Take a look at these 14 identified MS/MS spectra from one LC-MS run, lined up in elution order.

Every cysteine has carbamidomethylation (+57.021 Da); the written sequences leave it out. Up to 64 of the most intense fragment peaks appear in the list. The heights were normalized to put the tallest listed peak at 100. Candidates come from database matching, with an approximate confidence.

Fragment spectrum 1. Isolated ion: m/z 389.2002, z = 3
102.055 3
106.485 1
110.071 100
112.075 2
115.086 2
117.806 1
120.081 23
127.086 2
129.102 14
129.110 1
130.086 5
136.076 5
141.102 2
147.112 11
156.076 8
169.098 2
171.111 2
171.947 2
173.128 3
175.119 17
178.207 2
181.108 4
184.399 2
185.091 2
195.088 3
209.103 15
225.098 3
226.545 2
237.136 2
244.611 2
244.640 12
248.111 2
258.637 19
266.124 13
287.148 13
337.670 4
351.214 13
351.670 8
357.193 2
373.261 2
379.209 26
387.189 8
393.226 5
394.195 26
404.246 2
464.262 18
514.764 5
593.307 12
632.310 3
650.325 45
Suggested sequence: HAGIHGEAFAR
Confidence in the match: confident, 99%
PTMs: none; Neutral mass: 1164.579 Da; Termini: one end was not made by the enzyme
Identified fragments:
110.07	immonium H
650.33	y6
394.20	y7 2+
379.21	b4
120.08	immonium F
258.64	b5 2+
464.26	y4
175.12	y1
209.10	b2
351.21	a4
287.15	b6 2+
266.12	b3
593.31	y5
387.19	b8 2+
351.67	b7 2+
514.76	y10 2+
393.23	y3
181.11	a2
632.31	y6-H2O
195.09	HG internal
102.06	immonium E
171.11	GI internal
248.11	b3-H2O
129.11	immonium R

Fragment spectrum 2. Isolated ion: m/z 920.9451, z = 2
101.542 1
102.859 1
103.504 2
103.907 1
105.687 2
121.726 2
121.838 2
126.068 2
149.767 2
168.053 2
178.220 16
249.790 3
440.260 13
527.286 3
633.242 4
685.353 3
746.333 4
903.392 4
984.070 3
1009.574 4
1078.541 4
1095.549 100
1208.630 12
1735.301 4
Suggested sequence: GSDSSQALPGQQGTSPPAR
Confidence in the match: probable, 90%
PTMs: none; Neutral mass: 1839.876 Da
Identified fragments:
1095.55	y11
440.26	y4
1208.63	y12
633.24	b7
746.33	b8
1078.54	y11-NH3
685.35	y7
527.29	y5

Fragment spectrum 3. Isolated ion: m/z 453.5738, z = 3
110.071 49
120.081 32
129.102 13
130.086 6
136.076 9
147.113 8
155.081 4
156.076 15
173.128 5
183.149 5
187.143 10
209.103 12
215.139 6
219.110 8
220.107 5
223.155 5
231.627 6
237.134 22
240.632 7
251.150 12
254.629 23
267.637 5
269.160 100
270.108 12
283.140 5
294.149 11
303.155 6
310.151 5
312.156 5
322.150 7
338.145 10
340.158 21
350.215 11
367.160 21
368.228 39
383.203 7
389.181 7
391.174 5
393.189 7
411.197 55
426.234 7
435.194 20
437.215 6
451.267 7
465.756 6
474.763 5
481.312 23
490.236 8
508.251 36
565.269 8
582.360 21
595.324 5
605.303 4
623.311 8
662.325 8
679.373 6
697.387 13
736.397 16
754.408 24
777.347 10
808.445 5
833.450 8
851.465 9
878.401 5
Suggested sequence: TTHAPPGDTLVHL
Confidence in the match: confident, 99%
PTMs: none; Neutral mass: 1357.700 Da; Termini: one end was not made by the enzyme
Identified fragments:
269.16	y2
411.20	b4
110.07	immonium H
368.23	y3
508.25	b5
754.41	y7
481.31	y4
254.63	b5 2+
237.13	VH internal
340.16	b3
582.36	y5
367.16	PPGD internal
736.40	y7-H2O
697.39	y6
251.15	y2-H2O
209.10	HA internal
270.11	PGD internal
350.22	y3-H2O
294.15	b6-H2O 2+
187.14	TL-CO internal
777.35	b8
851.47	y8
662.33	b7
833.45	y8-H2O
490.24	b5-H2O
383.20	a4
322.15	b3-H2O
389.18	b8 2+
451.27	TLVH internal
393.19	b4-H2O
426.23	y8 2+
303.16	b6 2+
679.37	y6-H2O
465.76	y9-H2O 2+
215.14	TL internal
310.15	THA internal
878.40	b9
474.76	y9 2+
155.08	PG internal
605.30	b6

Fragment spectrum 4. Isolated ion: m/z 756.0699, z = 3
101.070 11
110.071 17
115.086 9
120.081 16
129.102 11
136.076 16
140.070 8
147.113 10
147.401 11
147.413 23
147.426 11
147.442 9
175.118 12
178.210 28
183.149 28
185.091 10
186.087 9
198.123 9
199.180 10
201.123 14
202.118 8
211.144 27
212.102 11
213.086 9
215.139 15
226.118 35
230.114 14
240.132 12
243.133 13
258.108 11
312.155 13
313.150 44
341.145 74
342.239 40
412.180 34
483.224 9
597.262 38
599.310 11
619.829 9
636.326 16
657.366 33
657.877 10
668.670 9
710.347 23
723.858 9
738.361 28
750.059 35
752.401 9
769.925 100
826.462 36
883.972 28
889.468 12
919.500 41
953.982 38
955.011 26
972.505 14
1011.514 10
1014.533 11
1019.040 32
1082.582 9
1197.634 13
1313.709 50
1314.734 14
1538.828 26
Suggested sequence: QTGAAADIPQPAVRHQGPEPLL
Confidence in the match: probable, 90%
PTMs: none; Neutral mass: 2265.188 Da; Termini: one end was not made by the enzyme
Identified fragments:
769.93	y14 2+
341.15	b4-NH3
1313.71	y12
919.50	y17 2+
342.24	y3
597.26	b7-H2O
953.98	b19-H2O 2+
826.46	y15 2+
226.12	PQ internal
750.06	precursor-H2O 3+
412.18	b5-NH3
657.37	y12 2+
1019.04	y20 2+
183.15	IP-CO internal
883.97	y16 2+
211.14	IP internal
955.01	y18 2+
1538.83	y14
710.35	b8-H2O
110.07	immonium H
1314.73	y12 13C
230.11	b2
889.47	b18-H2O 2+
258.11	AAD internal
101.07	a1
212.10	b2-H2O
1011.51	b20 2+
657.88	y12 2+ 13C
483.22	b6-NH3
213.09	b2-NH3
186.09	QG internal
198.12	PQ-CO internal
202.12	a2

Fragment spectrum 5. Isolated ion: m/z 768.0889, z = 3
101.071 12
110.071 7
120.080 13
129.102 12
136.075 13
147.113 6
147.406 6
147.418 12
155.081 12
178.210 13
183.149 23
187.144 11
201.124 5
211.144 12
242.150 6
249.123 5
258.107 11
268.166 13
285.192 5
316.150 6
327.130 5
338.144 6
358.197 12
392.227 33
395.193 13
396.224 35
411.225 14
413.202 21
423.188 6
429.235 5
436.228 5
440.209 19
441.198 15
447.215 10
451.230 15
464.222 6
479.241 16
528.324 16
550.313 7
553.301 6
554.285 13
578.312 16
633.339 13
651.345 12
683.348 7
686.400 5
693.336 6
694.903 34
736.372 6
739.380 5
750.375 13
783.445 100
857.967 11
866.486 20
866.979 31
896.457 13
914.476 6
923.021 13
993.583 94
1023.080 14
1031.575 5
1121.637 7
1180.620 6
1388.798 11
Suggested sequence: QESILGQGTPGLQPLPGTPRQK
Confidence in the match: probable, 90%
PTMs: none; Neutral mass: 2301.245 Da; Termini: one end was not made by the enzyme
Identified fragments:
783.45	y7
993.58	y9
396.22	PGLQ internal
694.90	y13 2+
392.23	y7 2+
866.98	y17 2+ 13C
183.15	PL-CO internal
866.49	y17 2+
440.21	b4-H2O
528.32	y4
441.20	b4-NH3
1023.08	y20 2+
554.29	b5-NH3
268.17	PGL internal
923.02	y18 2+
155.08	PG internal
129.10	y1-H2O
101.07	a1
211.14	PL internal
258.11	b2
857.97	y17-NH3 2+
1388.80	y13
1121.64	y10
147.11	y1
242.15	LQ internal
553.30	b5-H2O
201.12	SI internal
327.13	b3-H2O
686.40	y6

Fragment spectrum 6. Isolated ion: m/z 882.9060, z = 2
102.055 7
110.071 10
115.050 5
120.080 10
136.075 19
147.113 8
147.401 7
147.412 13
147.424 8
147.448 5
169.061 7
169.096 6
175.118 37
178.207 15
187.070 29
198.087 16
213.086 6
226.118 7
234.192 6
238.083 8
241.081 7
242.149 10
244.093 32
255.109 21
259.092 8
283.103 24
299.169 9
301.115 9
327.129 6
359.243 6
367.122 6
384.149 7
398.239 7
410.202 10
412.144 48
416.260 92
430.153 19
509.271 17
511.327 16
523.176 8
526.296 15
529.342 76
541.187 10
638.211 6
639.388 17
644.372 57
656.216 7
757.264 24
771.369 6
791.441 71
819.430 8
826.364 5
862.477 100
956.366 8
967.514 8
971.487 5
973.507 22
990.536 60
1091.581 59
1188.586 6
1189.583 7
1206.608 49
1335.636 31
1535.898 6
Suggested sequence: EGGGEEDTQAFDIGALR
Confidence in the match: confident, 99%
PTMs: none; Neutral mass: 1763.797 Da; Termini: one end was not made by the enzyme
Identified fragments:
862.48	y8
416.26	y4
529.34	y5
791.44	y7
990.54	y9
1091.58	y10
644.37	y6
1206.61	y11
412.14	b5-H2O
175.12	y1
244.09	b3
1335.64	y12
187.07	b2
283.10	b4-H2O
757.26	b8-H2O
973.51	y9-NH3
430.15	b5
120.08	immonium F
541.19	b6-H2O
242.15	IGA internal
301.12	b4
956.37	b10-H2O
259.09	EE internal
1189.58	y11-NH3
102.06	a1
656.22	b7-H2O
241.08	EE-H2O internal
169.06	b2-H2O
359.24	y3
1188.59	y11-H2O
115.05	GG internal

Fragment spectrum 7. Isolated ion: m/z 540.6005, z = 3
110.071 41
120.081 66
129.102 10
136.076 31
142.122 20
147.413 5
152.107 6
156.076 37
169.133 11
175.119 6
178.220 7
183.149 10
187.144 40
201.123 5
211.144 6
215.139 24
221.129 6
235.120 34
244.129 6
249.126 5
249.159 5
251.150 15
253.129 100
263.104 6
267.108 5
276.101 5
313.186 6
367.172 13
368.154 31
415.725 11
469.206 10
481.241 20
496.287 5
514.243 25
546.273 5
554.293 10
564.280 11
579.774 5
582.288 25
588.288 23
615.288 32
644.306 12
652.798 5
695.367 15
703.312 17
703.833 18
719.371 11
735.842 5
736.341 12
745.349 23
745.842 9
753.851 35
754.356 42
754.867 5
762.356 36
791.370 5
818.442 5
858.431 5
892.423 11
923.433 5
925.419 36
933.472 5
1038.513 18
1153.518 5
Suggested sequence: LTTEHLYFTFNPH
Confidence in the match: confident, 99%
PTMs: none; Neutral mass: 1618.780 Da; Termini: one end was not made by the enzyme
Identified fragments:
253.13	y2
120.08	immonium F
754.36	y12 2+ 13C
110.07	immonium H
187.14	a2
156.08	y1
925.42	y7
762.36	y6
753.85	y12 2+
235.12	y2-H2O
615.29	y5
368.15	TEH internal
136.08	immonium Y
582.29	b5
514.24	y4
215.14	b2
588.29	y9 2+
481.24	TEHL internal
1038.51	y8
251.15	HL internal
695.37	b6
367.17	y3
564.28	b5-H2O
469.21	TTEH internal
554.29	a5
221.13	FT-CO internal
652.80	y10 2+
858.43	b7
754.87	y12 2+ 13C2
249.13	FT internal
267.11	EH internal
579.77	y9-NH3 2+

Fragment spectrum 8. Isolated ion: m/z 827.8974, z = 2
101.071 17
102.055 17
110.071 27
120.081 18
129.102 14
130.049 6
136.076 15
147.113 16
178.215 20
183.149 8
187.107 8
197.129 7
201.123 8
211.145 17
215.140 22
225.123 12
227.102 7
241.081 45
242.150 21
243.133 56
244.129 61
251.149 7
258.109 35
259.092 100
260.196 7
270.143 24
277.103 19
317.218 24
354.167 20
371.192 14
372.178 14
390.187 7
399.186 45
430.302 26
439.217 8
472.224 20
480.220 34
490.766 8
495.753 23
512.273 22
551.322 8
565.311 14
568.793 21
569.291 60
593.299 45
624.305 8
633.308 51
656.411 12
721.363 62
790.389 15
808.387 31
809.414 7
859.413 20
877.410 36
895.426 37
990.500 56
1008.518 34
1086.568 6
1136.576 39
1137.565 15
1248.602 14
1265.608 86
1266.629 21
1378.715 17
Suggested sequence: DVQHLQSSLQELEE
Confidence in the match: confident, 99%
PTMs: none; Neutral mass: 1653.780 Da; Termini: one end was not made by the enzyme
Identified fragments:
259.09	y2-H2O
1265.61	b11
721.36	b6
990.50	b9-H2O
243.13	EL internal
633.31	b11 2+
593.30	b5
1136.58	b10
895.43	b8
877.41	b8-H2O
258.11	QE internal
480.22	b4
1008.52	b9
808.39	b7
110.07	immonium H
495.75	b9-H2O 2+
215.14	EL-CO internal
568.79	b10 2+
1266.63	b11 13C
242.15	LQ internal
277.10	y2
102.06	immonium E
1378.72	b12
101.07	immonium Q
1137.57	b10 13C
790.39	b7-H2O
1248.60	b11-NH3
371.19	LQE internal
372.18	y3-H2O
565.31	a5
225.12	EL-H2O internal
187.11	a2
624.31	b11-H2O 2+
439.22	b8-H2O 2+
201.12	SL internal
390.19	y3
251.15	HL internal
130.05	y1-H2O

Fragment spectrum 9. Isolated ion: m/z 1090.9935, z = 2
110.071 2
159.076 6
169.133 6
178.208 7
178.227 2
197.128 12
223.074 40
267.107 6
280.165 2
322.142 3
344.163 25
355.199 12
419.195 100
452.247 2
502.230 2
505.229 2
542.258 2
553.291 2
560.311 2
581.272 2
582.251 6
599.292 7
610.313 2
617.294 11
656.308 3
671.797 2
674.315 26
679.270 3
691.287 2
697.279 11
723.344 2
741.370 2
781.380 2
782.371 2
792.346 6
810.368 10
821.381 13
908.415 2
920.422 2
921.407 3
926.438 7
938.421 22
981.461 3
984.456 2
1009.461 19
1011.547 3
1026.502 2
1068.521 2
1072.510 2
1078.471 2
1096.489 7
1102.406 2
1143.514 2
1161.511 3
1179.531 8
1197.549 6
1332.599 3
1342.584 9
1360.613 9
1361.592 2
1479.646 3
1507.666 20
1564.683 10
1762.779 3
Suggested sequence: HESLDDLQASTYFGPTPVM[Oxidation]G
Confidence in the match: confident, 99%
PTMs: oxidation on M19; Neutral mass: 2179.972 Da; Termini: one end was not made by the enzyme
Identified fragments:
419.20	y4
223.07	y2
674.32	y7
344.16	PVM[Oxidation] internal
938.42	b8
1507.67	b13
1009.46	b9
821.38	y8
197.13	PV internal
355.20	y4-CH4SO
617.29	y6
697.28	b6
1564.68	b14
810.37	b7
1360.61	b12
1342.58	b12-H2O
1179.53	b11-H2O
1096.49	b10
169.13	PV-CO internal
792.35	b7-H2O
159.08	y2-CH4SO
267.11	b2
1197.55	b11
582.25	b5
322.14	y3
1762.78	b16
921.41	b8-NH3
679.27	b6-H2O
981.46	a9
656.31	y7-H2O
1332.60	a12
984.46	y9
782.37	a7
542.26	PTPVM[Oxidation] internal
920.42	b8-H2O
502.23	y5-H2O
1078.47	b10-H2O
671.80	b12-H2O 2+
110.07	immonium H
553.29	y6-CH4SO
610.31	y7-CH4SO

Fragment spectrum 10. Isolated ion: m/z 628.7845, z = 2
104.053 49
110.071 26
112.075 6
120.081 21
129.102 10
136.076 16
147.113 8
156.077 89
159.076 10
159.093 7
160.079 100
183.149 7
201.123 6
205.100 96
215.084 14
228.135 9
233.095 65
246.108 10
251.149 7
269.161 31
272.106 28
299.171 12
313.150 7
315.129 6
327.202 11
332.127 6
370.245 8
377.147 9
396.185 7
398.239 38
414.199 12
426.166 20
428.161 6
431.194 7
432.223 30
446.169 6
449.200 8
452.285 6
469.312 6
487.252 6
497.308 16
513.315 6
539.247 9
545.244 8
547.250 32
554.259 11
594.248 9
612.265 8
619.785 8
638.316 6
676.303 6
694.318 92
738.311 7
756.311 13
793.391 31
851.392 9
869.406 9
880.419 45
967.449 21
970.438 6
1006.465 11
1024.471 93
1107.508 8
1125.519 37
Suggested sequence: MTGSSVFDYIH
Confidence in the match: confident, 99%
PTMs: none; Neutral mass: 1255.554 Da; Termini: one end was not made by the enzyme
Identified fragments:
205.10	a2
1024.47	y9
694.32	y5
156.08	y1
233.10	b2
104.05	immonium M
880.42	y7
1125.52	y10
547.25	y4
793.39	y6
269.16	y2
432.22	y3
272.11	b3-H2O
110.07	immonium H
120.08	immonium F
967.45	y8
426.17	FDY internal
136.08	immonium Y
215.08	b2-H2O
554.26	y10-H2O 2+
1006.47	y9-H2O
159.08	TG internal
246.11	TGS internal
377.15	b4
539.25	FDYI internal
1107.51	y10-H2O
449.20	SVFD internal
251.15	y2-H2O
676.30	y5-H2O
446.17	b5-H2O

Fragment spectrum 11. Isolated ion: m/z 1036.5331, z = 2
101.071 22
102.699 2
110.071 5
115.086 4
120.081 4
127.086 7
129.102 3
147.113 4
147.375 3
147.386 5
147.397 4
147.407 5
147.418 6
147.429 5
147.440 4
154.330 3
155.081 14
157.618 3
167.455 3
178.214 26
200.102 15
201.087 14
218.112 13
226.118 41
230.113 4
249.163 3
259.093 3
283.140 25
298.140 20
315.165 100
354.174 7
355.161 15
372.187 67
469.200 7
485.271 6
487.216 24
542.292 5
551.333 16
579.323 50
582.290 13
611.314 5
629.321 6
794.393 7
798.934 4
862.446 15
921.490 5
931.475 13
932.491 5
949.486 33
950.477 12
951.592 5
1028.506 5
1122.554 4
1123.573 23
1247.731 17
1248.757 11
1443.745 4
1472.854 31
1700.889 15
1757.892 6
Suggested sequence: GASLLHPWSPPTQASGLGPQA
Confidence in the match: probable, 90%
PTMs: none; Neutral mass: 2071.052 Da; Termini: one end was not made by the enzyme
Identified fragments:
315.17	y3
372.19	y4
579.32	b6
226.12	PQ internal
949.49	b9
283.14	GPQ internal
1123.57	y12
101.07	a2
298.14	y3-NH3
551.33	a6
355.16	y4-NH3
200.10	y2-H2O
155.08	GP internal
201.09	y2-NH3
582.29	PPTQAS internal
931.48	b9-H2O
218.11	y2
950.48	b9 13C
354.17	y4-H2O
794.39	b16 2+
127.09	GP-CO internal
1757.89	b18
629.32	y7
485.27	y5
921.49	a9
611.31	y7-H2O
932.49	b9-H2O 13C
110.07	immonium H
542.29	y6
1443.75	b14
230.11	TQ internal

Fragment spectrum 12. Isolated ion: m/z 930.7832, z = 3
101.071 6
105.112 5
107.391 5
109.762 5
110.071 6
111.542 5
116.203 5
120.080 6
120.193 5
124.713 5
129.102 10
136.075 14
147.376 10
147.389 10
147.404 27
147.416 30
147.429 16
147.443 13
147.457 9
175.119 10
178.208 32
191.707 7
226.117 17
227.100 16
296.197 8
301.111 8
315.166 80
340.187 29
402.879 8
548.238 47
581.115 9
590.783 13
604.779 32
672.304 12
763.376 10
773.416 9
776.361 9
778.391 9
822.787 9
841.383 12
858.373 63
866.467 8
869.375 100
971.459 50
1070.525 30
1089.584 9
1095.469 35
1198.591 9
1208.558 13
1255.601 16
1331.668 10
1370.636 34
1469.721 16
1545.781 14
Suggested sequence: CLAGHCGIPELIVN[Deamidated]GQVIGENYGYR
Confidence in the match: probable, 90%
PTMs: deamidation on N14; Neutral mass: 2789.328 Da
Identified fragments:
869.38	b8
858.37	y7
971.46	y8
548.24	b10 2+
1095.47	b10
1370.64	y12
604.78	b11 2+
1070.53	y9
340.19	IPE internal
227.10	PE internal
1255.60	y11
136.08	immonium Y
590.78	y10-H2O 2+
1208.56	b11
841.38	a8
672.30	y5
175.12	y1
1198.59	y10
301.11	N[Deamidated]GQ internal
110.07	immonium H
101.07	immonium Q

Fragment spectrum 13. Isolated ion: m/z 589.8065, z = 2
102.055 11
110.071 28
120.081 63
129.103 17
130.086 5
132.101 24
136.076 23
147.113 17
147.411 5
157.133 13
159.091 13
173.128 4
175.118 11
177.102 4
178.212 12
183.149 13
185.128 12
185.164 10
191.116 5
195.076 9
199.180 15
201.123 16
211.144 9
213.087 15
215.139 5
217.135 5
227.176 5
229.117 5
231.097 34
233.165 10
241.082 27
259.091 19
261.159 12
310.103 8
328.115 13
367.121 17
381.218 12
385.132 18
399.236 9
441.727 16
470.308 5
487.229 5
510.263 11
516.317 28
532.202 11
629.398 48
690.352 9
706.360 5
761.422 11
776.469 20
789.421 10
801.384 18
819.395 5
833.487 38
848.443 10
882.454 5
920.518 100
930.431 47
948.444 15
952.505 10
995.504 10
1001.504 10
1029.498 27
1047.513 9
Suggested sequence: EESGFLREVL
Confidence in the match: confident, 99%
PTMs: none; Neutral mass: 1177.598 Da; Termini: one end was not made by the enzyme
Identified fragments:
920.52	y8
120.08	immonium F
629.40	y5
930.43	b8-H2O
833.49	y7
231.10	a2
516.32	y4
241.08	b2-H2O
1029.50	b9-H2O
132.10	y1
776.47	y6
259.09	b2
385.13	b4-H2O
801.38	b7-H2O
201.12	EV-CO internal
948.44	b8
328.12	b3-H2O
381.22	LRE-H2O internal
261.16	FL internal
102.06	a1
532.20	b5-H2O
233.17	FL-CO internal
399.24	LRE internal
1047.51	b9
229.12	EV internal
819.40	b7

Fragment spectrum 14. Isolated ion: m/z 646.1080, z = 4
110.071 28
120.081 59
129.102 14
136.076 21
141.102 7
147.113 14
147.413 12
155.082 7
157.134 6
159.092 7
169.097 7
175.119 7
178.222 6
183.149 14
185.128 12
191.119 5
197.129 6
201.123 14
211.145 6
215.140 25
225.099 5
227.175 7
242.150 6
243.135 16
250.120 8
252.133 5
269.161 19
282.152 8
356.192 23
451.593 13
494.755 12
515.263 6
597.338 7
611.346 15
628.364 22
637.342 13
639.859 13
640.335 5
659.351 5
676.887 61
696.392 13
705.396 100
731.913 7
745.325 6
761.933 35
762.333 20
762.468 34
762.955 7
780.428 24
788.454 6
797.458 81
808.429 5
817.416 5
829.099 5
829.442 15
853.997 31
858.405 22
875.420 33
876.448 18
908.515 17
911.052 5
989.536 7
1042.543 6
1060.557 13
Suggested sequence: LENYQNLLALGPPLHKPDVISHL
Confidence in the match: confident, 99%
PTMs: none; Neutral mass: 2580.403 Da; Termini: one end was not made by the enzyme
Identified fragments:
705.40	y13 2+
797.46	y15 2+
676.89	y12 2+
761.93	y14 2+
875.42	b7
854.00	y16 2+
110.07	immonium H
215.14	a2
780.43	y7
356.19	y3
628.36	y11 2+
858.41	b7-NH3
136.08	immonium Y
762.33	b6
269.16	y2
908.52	y8
243.14	b2
201.12	IS internal
183.15	PL-CO internal
696.39	y13-H2O 2+
451.59	y12 3+
185.13	LA internal
155.08	GP internal
227.18	LL internal
157.13	LA-CO internal
745.33	b6-NH3
211.15	PL internal
242.15	ALG internal
788.45	y15-H2O 2+
225.10	SH internal
252.13	GPP internal

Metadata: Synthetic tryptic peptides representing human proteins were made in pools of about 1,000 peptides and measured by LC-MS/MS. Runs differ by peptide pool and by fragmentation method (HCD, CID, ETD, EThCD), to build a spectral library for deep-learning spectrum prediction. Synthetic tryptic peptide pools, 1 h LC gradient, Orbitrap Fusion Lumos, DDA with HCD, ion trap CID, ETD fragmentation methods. Sample conditions: run type: standard; material: synthetic tryptic peptide pool. Which fragmentation method? HCD. Origin: chemical peptide synthesis.